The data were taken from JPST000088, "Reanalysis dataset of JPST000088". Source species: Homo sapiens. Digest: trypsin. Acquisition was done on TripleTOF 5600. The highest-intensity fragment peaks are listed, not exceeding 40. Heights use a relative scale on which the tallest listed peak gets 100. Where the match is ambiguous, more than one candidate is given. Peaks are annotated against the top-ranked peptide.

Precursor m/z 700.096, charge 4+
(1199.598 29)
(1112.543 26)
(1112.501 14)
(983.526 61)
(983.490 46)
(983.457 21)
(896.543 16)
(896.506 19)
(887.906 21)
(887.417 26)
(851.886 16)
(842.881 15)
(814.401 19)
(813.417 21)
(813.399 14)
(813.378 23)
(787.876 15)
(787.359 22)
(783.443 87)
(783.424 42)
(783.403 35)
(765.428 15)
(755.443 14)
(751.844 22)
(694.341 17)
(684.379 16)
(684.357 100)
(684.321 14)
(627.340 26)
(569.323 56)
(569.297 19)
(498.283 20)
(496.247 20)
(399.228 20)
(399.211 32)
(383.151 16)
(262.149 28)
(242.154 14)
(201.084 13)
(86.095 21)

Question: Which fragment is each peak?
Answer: 262.149 y2 +SR; 399.211 y3 +H; 498.283 y4 +V; 569.323 y5 +A; 813.378 y7 +ED; 983.490 y9 +GL; 1112.543 y10 +E; 751.844 y14²⁺; 787.359 y15²⁺ +A; 851.886 y16²⁺ +E; 627.340 b6; 684.357 b7 +G; 783.424 b8 +V; 896.506 b9 +L; 842.881 y16-H2O²⁺; 383.151 b4-H2O; 496.247 b5-H2O; 765.428 b8-H2O; 399.228 int(PTSL); 86.095 imm(L/I)

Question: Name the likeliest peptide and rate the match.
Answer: DPTSLLGVLQAEADSTSEGLEDAVHSR
Confidence: 0.99

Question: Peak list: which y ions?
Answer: y2, y3, y4, y5, y7, y9, y10, y14, y15 and y16.

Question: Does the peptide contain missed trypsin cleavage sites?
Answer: Zero missed sites.

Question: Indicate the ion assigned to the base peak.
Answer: m/z 684.357 is b7: the first 7 residues (DPTSLLG), charge 1+.